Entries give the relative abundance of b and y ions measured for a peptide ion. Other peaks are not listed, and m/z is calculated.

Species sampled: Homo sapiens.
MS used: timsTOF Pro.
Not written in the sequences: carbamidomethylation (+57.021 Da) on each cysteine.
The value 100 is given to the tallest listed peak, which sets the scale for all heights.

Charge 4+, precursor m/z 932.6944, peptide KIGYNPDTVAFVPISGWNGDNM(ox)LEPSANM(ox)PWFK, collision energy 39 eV
* m=294.181;h=47 [y2]
* m=337.187;h=21 [b6 2+]
* m=462.271;h=18 [b4]
* m=480.261;h=28 [y3]
* m=494.759;h=22 [b9 2+]
* m=530.277;h=39 [b10 2+]
* m=547.260;h=72 [y9 2+]
* m=576.314;h=18 [b5]
* m=577.313;h=100 [y4]
* m=603.811;h=51 [b11 2+]
* m=611.782;h=30 [y10 2+]
* m=653.346;h=24 [b12 2+]
* m=668.324;h=38 [y11 2+]
* m=724.349;h=17 [y5]
* m=788.394;h=29 [b7]
* m=838.392;h=15 [y6]
* m=889.441;h=24 [b8]
* m=909.429;h=28 [y7]
* m=980.502;h=5 [b18 2+]
* m=988.510;h=21 [b9]
* m=996.461;h=33 [y8]
* m=1059.547;h=26 [b10]
* m=1063.459;h=12 [y18 2+]
* m=1093.514;h=17 [y9]
* m=1106.975;h=20 [y19 2+]
* m=1163.517;h=35 [y20 2+]
* m=1206.615;h=35 [b11]
* m=1212.043;h=57 [y21 2+]
* m=1222.556;h=43 [y10]
* m=1261.578;h=20 [y22 2+]
* m=1305.684;h=33 [b12]
* m=1318.129;h=18 [b24 2+]
* m=1335.640;h=22 [y11]

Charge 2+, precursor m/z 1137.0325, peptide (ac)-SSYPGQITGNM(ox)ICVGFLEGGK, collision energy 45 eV
* m=261.156;h=63 [y3]
* m=380.145;h=33 [b3]
* m=390.198;h=85 [y4]
* m=477.198;h=50 [b4]
* m=503.282;h=100 [y5]
* m=534.219;h=77 [b5]
* m=650.351;h=22 [y6]
* m=662.278;h=75 [b6]
* m=707.372;h=63 [y7]
* m=775.362;h=44 [b7]
* m=806.441;h=54 [y8]
* m=876.410;h=40 [b8]
* m=966.471;h=32 [y9]
* m=1047.474;h=27 [b10]
* m=1079.555;h=28 [y10]
* m=1226.591;h=54 [y11]
* m=1340.634;h=38 [y12]
* m=1498.703;h=67 [y14]
* m=1611.787;h=20 [y15]

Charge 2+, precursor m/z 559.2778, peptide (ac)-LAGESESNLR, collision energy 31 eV
* m=284.160;h=85 [b3]
* m=288.203;h=100 [y2]
* m=402.246;h=29 [y3]
* m=413.203;h=45 [b4]
* m=489.278;h=46 [y4]
* m=500.235;h=53 [b5]
* m=618.321;h=86 [y5]
* m=705.353;h=14 [y6]
* m=891.417;h=70 [y8]
* m=943.437;h=45 [b9]
* m=962.454;h=66 [y9]

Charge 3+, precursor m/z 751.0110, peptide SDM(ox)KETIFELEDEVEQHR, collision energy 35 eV
* m=334.677;h=88 [y5 2+]
* m=350.102;h=38 [b3]
* m=399.199;h=57 [y6 2+]
* m=440.236;h=100 [y3]
* m=456.712;h=69 [y7 2+]
* m=478.197;h=62 [b4]
* m=549.245;h=83 [b9 2+]
* m=569.279;h=94 [y4]
* m=577.775;h=65 [y9 2+]
* m=605.787;h=61 [b10 2+]
* m=607.239;h=38 [b5]
* m=642.297;h=61 [y10 2+]
* m=668.347;h=51 [y5]
* m=708.287;h=42 [b6]
* m=715.831;h=89 [y11 2+]
* m=797.390;h=99 [y6]
* m=821.371;h=22 [b7]
* m=822.897;h=95 [y13 2+]
* m=841.877;h=19 [b14 2+]
* m=887.418;h=50 [y14 2+]
* m=912.417;h=92 [y7]
* m=951.466;h=80 [y15 2+]
* m=968.439;h=36 [b8]
* m=1024.983;h=39 [y16 2+]
* m=1041.460;h=33 [y8]
* m=1097.482;h=24 [b9]
* m=1154.544;h=68 [y9]
* m=1210.566;h=19 [b10]

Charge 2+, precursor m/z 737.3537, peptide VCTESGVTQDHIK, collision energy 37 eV
* m=397.256;h=66 [y3]
* m=512.283;h=100 [y4]
* m=840.457;h=73 [y7]
* m=897.479;h=39 [y8]
* m=984.511;h=65 [y9]
* m=1214.601;h=31 [y11]

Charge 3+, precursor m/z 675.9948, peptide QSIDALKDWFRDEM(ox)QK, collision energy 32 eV
* m=329.182;h=62 [b3]
* m=422.207;h=23 [y3]
* m=444.209;h=37 [b4]
* m=515.246;h=65 [b5]
* m=529.269;h=70 [b9 2+]
* m=551.249;h=39 [y4]
* m=578.266;h=68 [y8 2+]
* m=666.276;h=36 [y5]
* m=699.827;h=43 [y10 2+]
* m=738.367;h=23 [b12 2+]
* m=756.369;h=54 [y11 2+]
* m=791.888;h=47 [y12 2+]
* m=822.377;h=71 [y6]
* m=849.401;h=100 [y13 2+]
* m=876.406;h=90 [b14 2+]
* m=905.943;h=82 [y14 2+]
* m=949.459;h=47 [y15 2+]
* m=969.446;h=29 [y7]
* m=1398.647;h=23 [y10]

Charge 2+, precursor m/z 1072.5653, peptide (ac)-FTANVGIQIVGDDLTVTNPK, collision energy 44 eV
* m=358.208;h=22 [y3]
* m=362.171;h=35 [b3]
* m=459.256;h=64 [y4]
* m=476.214;h=67 [b4]
* m=575.282;h=100 [b5]
* m=632.304;h=79 [b6]
* m=659.372;h=25 [y6]
* m=745.388;h=37 [b7]
* m=772.456;h=42 [y7]
* m=873.446;h=30 [b8]
* m=887.483;h=34 [y8]
* m=986.531;h=48 [b9]
* m=1002.510;h=15 [y9]
* m=1059.532;h=36 [y10]
* m=1158.600;h=38 [y11]
* m=1271.684;h=42 [y12]
* m=1399.743;h=25 [y13]
* m=1569.848;h=38 [y15]

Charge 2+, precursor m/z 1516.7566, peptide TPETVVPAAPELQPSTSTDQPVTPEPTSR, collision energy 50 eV
* m=460.251;h=42 [y4]
* m=528.266;h=33 [b5]
* m=627.335;h=54 [b6]
* m=686.347;h=39 [y6]
* m=787.394;h=53 [y7]
* m=866.462;h=45 [b9]
* m=983.516;h=23 [y9]
* m=1111.574;h=6 [y10]
* m=1327.649;h=38 [y12]
* m=1333.700;h=23 [b13]
* m=1517.785;h=100 [b15]

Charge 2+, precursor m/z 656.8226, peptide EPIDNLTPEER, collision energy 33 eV
* m=340.187;h=36 [b3]
* m=433.204;h=61 [y3]
* m=530.257;h=100 [y4]
* m=569.257;h=35 [b5]
* m=631.305;h=93 [y5]
* m=682.341;h=34 [b6]
* m=744.389;h=29 [y6]
* m=783.388;h=50 [b7]
* m=858.432;h=9 [y7]
* m=880.441;h=29 [b8]
* m=973.458;h=34 [y8]
* m=1086.543;h=30 [y9]

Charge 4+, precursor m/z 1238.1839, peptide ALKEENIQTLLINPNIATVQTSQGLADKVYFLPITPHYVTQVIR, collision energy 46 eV
* m=442.266;h=64 [b4]
* m=556.814;h=100 [y9 2+]
* m=571.309;h=9 [b5]
* m=616.378;h=10 [y5]
* m=627.359;h=46 [b11 2+]
* m=683.901;h=56 [b12 2+]
* m=685.352;h=26 [b6]
* m=712.406;h=44 [y12 2+]
* m=740.922;h=56 [b13 2+]
* m=789.448;h=55 [b14 2+]
* m=903.012;h=54 [b16 2+]
* m=926.494;h=18 [b8]
* m=1027.542;h=39 [b9]
* m=1112.621;h=11 [y9]
* m=1140.626;h=35 [b10]
* m=1196.658;h=57 [b22 2+]
* m=1213.669;h=50 [y10]
* m=1253.710;h=53 [b11]
* m=1438.772;h=32 [b27 2+]
* m=1552.354;h=42 [b29 2+]

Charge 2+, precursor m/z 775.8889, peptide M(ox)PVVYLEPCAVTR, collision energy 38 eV
* m=245.095;h=43 [b2]
* m=276.167;h=20 [y2]
* m=344.164;h=88 [b3]
* m=375.235;h=36 [y3]
* m=443.232;h=49 [b4]
* m=446.272;h=10 [y4]
* m=606.296;h=100 [b5]
* m=606.303;h=66 [y5]
* m=703.356;h=84 [y6]
* m=719.380;h=54 [b6]
* m=832.398;h=73 [y7]
* m=848.422;h=21 [b7]
* m=945.475;h=48 [b8]
* m=945.482;h=39 [y8]
* m=1108.546;h=96 [y9]
* m=1207.614;h=12 [y10]
* m=1403.735;h=40 [y12]